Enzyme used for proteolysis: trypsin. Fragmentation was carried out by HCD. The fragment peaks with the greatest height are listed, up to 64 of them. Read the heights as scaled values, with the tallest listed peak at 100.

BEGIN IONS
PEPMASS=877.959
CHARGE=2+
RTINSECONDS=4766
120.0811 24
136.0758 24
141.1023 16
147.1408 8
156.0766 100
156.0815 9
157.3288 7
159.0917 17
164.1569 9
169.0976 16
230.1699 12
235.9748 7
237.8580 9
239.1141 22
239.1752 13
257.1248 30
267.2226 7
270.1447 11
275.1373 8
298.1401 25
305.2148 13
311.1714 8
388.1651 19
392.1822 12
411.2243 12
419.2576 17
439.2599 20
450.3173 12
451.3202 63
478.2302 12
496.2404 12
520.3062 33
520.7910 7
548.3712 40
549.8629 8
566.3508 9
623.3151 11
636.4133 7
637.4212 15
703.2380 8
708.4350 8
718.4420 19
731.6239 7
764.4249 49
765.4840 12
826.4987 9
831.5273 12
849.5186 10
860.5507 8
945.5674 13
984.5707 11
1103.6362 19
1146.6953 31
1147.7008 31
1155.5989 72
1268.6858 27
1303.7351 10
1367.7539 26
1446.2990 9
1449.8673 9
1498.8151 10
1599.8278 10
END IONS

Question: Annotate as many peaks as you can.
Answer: 156.0766 -> y1; 257.1248 -> y2; 388.1651 -> y3; 419.2576 -> b1; 520.3062 -> b2; 764.4249 -> b4; 1155.5989 -> b7; 1268.6858 -> b8; 1367.7539 -> b9; 1599.8278 -> b11; 239.1141 -> y2-H2O; 392.1822 -> internal LYD; 120.0811 -> immonium F; 136.0758 -> immonium Y; 305.2148 -> cleaved tag

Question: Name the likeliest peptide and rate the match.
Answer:
1. (tmtpro)-NTPFLYDLVMTH [very strong, 99%]